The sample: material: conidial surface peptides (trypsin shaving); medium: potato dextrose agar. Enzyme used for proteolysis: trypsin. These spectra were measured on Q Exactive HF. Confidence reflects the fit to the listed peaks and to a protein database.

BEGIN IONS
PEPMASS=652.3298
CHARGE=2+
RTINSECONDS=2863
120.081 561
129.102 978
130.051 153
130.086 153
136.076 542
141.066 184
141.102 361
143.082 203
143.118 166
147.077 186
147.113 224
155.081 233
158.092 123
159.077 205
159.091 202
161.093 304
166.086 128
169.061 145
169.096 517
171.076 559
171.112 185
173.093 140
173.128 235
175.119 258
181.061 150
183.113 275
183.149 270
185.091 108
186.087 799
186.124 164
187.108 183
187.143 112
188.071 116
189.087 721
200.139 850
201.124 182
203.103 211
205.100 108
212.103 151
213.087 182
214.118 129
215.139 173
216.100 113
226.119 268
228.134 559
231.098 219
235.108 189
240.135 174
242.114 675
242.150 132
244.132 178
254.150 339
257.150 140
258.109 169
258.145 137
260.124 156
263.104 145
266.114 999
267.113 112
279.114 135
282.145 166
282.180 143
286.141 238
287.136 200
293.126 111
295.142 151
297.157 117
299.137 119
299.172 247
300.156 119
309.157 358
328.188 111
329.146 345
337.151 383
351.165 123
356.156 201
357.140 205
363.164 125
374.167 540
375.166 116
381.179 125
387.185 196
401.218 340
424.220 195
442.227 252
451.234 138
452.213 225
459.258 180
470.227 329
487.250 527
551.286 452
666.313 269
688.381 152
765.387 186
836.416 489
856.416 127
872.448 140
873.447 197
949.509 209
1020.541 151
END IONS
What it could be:
* EGPALAVDFQEK [very high, 99%]
Formula: C58H90N14O20
Monoisotopic mass: 1302.6456 Da
Error: -0.4 ppm
Matched intensity: 22%
Cleavages seen: 7 of 11
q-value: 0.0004
Order not shown by the fragments: E1-P3, F9-E11
Peak labels:
imm. F 120.081
y1-H2O 129.102
y1-NH3 130.086
y1 147.113
a2 159.077
b2-H2O 169.061
y2-H2O 258.145
b3-H2O 266.114
b4-H2O 337.151
y3-NH3 387.185
y4 551.286
y5 666.313
y6 765.387
y7 836.416
y8 949.509
y9 1020.541